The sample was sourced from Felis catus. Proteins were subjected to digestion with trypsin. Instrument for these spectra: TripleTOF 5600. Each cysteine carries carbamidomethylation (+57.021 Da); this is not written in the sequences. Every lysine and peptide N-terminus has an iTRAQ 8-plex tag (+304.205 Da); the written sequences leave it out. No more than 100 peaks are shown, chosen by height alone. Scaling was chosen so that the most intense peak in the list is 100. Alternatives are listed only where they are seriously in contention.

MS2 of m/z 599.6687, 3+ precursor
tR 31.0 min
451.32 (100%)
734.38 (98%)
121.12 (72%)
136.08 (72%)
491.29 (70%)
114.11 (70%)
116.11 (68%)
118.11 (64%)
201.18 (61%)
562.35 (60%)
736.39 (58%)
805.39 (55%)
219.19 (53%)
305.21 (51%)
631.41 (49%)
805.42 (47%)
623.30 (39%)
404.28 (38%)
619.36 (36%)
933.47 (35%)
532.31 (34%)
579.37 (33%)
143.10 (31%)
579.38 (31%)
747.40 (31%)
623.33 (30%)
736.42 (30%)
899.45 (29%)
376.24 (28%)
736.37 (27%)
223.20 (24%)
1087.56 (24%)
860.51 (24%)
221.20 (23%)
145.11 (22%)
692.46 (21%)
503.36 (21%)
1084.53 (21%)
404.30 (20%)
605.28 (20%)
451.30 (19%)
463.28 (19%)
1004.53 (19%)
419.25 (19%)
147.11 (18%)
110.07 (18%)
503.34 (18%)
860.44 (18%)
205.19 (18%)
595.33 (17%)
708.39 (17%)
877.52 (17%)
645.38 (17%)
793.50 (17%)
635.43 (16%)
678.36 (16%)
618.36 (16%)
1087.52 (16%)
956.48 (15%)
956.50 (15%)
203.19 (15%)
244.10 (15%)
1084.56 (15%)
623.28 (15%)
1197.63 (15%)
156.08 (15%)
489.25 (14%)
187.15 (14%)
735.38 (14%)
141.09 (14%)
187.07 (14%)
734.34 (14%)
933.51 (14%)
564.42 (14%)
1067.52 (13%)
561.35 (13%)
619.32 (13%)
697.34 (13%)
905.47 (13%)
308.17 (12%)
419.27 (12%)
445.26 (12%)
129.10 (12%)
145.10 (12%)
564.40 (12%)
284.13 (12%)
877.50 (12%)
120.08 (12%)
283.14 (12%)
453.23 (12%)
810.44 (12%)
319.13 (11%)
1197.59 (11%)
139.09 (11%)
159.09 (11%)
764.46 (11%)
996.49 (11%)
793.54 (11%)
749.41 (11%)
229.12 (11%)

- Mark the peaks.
  451.32 → y1 +K
579.38 → y2 +Q
692.46 → y3 +L
793.50 → y4 +T
491.29 → b1 +W
619.36 → b2 +Q
734.38 → b3 +D
805.42 → b4 +A
933.47 → b5 +Q
1004.53 → b6 +A
562.35 → y2-NH3
1087.56 → b7-H2O
159.09 → immonium W
305.21 → cleaved tag
114.11 → reporter ion
116.11 → reporter ion
118.11 → reporter ion
121.12 → reporter ion
735.38 → b3 iso1

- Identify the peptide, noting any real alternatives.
  WQDAQATLQK (secure, 99%)